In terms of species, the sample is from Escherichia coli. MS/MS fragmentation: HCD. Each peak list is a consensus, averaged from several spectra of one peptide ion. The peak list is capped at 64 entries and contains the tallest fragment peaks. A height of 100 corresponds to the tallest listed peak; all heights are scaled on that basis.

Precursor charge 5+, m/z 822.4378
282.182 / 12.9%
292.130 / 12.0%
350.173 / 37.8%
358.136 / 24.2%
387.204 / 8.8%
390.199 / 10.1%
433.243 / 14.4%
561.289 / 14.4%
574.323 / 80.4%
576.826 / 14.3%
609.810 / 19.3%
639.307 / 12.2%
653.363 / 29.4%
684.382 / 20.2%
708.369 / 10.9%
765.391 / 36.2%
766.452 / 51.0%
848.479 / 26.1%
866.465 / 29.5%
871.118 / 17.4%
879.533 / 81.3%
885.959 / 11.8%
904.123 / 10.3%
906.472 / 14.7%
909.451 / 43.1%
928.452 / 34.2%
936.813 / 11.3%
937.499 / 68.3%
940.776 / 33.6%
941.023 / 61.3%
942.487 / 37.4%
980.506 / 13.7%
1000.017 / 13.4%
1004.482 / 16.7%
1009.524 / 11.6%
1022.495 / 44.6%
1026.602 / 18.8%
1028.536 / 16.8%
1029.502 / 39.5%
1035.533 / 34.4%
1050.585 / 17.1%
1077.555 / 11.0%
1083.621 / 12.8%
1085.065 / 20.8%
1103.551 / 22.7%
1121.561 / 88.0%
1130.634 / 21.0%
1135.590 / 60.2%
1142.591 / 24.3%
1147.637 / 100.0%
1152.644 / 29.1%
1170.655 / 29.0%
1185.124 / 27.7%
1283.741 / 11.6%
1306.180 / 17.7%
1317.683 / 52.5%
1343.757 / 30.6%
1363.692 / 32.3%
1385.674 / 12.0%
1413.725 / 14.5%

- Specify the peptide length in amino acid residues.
  It has 38 residues.

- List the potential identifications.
  KPLANELLFGSLVDGGQVTVALDKEKNELTYGFQSAQK
Confidence in the match: 99%

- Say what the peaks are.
  - int PLA, 282.18
- int FGS, 292.13
- int DGGQ, 358.14
- y4, 433.24
- b11-H2O 2+, 576.83
- b6, 653.36
- y6, 708.37
- y7, 765.39
- b7, 766.45
- y24 3+, 871.12
- b8, 879.53
- y15 2+, 885.96
- y8, 928.45
- y26 3+, 942.49
- y17 2+, 1000.02
- b9, 1026.60
- y9, 1029.50
- y18 2+, 1035.53
- b10, 1083.62
- y19 2+, 1085.07
- y20 2+, 1135.59
- y10, 1142.59
- b11, 1170.66
- y21 2+, 1185.12
- b12, 1283.74
- y24 2+, 1306.18
- y25 2+, 1363.69
- y12, 1385.67

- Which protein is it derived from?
  ATP-dependent Clp protease ATP-binding subunit ClpA (clpA, P0ABH9), residues 714 to 751.

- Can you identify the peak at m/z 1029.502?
  That peak, m/z 1029.502, is y9: the last 9 residues (TYGFQSAQK), charge 1+.

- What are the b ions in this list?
  b6, b7, b8, b9, b10, b11 and b12.

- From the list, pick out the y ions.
  y4, y6, y7, y8, y9, y10, y12, y15, y17, y18, y19, y20, y21, y24, y25 and y26.